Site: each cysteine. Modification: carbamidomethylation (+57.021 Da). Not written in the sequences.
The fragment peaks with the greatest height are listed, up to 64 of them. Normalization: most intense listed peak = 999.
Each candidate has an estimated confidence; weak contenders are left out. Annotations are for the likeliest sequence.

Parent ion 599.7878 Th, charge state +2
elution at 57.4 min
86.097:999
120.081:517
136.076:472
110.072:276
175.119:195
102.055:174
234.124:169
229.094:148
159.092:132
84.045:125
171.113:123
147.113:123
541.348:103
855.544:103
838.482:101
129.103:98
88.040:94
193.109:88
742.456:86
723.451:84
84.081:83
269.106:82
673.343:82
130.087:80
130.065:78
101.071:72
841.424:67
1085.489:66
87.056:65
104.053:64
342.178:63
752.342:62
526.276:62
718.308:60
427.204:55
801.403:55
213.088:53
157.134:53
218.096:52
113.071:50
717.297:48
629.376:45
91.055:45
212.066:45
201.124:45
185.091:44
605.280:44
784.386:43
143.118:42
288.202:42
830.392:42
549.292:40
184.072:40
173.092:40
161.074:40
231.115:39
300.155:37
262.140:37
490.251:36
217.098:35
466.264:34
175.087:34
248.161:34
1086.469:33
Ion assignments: 147.113 y1; 262.140 y2; 490.251 y4; 605.280 y5; 752.342 y6; 1085.489 y9; 171.113 b2; 300.155 b3; 129.103 y1-H2O; 130.087 y1-NH3; 143.118 a2; 84.045 imm E-H2O; 84.081 imm K-NH3; 86.097 imm L/I; 88.040 imm D; 102.055 imm E; 120.081 imm F
Best hit: LGEFFDDLDK (secure)
Modified residues: none
Molecular formula: C55H79N11O19
Monoisotopic mass: 1197.5554 Da
Likely also present: HMFTAELYQFVHDR/3 at m/z 598.62, with 175.119 y1; 269.106 b2; 427.204 y3; 526.276 y4; 673.343 y5; 801.403 y6; 830.392 b7

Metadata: The proteins had been digested by trypsin. Note that fragmentation was by HCD.